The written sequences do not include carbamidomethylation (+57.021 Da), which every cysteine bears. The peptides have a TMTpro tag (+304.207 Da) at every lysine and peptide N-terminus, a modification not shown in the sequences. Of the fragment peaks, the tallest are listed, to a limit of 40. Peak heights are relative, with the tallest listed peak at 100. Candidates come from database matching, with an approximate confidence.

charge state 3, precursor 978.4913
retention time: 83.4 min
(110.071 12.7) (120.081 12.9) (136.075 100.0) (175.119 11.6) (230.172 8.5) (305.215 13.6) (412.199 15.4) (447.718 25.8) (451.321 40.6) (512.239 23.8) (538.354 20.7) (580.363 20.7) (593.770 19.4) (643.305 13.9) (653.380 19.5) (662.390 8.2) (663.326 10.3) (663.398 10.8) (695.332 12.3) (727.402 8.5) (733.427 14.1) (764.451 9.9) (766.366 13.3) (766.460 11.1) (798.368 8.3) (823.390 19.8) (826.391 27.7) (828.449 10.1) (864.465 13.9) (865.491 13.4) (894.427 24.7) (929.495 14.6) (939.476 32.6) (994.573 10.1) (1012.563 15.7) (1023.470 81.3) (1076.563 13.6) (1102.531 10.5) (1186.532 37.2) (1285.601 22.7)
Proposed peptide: DENYLYDTNYGSTVDLLDSK
Certainty: 90%
Alternative assignments: -
Modifications: only the fixed ones | Mass error: +1.6 ppm | Intensity explained: 36% | Source protein: ETS homologous factor (EHF, Q9NZC4) | Precursor neutral mass: 2932.452 Da | Order not fixed by the main ion series: D1-N3, D7-V14, D15-L16
Annotation:
451.321  y1
538.354  y2
653.380  y3
766.460  y4
994.573  y6
663.326  b3
826.391  b4
939.476  b5
1102.531  b6
136.075  immonium Y
305.215  tag ion

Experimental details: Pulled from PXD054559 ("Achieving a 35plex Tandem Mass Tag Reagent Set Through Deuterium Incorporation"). The sample analysed here came from Homo sapiens. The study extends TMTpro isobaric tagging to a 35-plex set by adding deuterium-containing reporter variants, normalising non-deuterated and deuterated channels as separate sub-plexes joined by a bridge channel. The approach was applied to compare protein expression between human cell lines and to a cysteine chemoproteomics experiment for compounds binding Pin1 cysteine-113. Sample details: material: cells. Digestion was done with trypsin. Fragmentation type: HCD.